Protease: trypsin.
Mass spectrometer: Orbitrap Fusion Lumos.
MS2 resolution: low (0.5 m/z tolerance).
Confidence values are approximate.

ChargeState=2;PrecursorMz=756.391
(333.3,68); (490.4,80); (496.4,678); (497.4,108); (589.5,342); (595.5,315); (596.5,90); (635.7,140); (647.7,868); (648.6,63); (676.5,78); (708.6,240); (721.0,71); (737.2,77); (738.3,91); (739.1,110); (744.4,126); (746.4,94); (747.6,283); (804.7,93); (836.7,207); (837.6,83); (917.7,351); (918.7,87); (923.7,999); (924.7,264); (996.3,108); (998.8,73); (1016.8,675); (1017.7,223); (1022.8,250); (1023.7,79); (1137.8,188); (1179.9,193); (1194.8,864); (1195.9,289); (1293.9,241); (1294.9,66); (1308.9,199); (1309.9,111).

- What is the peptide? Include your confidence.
  AFVGDVSQIVYEGK
Probability correct: 0.99
Close rivals: none found

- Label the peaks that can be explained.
  y8 923.7, y12(2+) 647.7, y11 1194.8, y4 496.4, b10 1016.8, b9 917.7, b6 589.5, y5 595.5, y11 13C 1195.9, prec-H2O(2+) 747.6, y8 13C 924.7, y9 1022.8, y12 1293.9, y6 708.6, b10 13C 1017.7, y7 836.7, b12 1308.9, b11 1179.9, y10 1137.8, b12 13C 1309.9, y4 13C 497.4, b8 804.7, y5 13C 596.5, b9 13C 918.7, y7 13C 837.6, b5 490.4, y9 13C 1023.7, b7 676.5, b10-H2O 998.8, y13(2+) 721.0, y3 333.3, y12 13C 1294.9

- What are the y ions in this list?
  y3, y4, y5, y6, y7, y8, y9, y10, y11, y12 and y13.

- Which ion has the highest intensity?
  mz=923.7; ion=y8; description=the last 8 residues (SQIVYEGK), charge 1+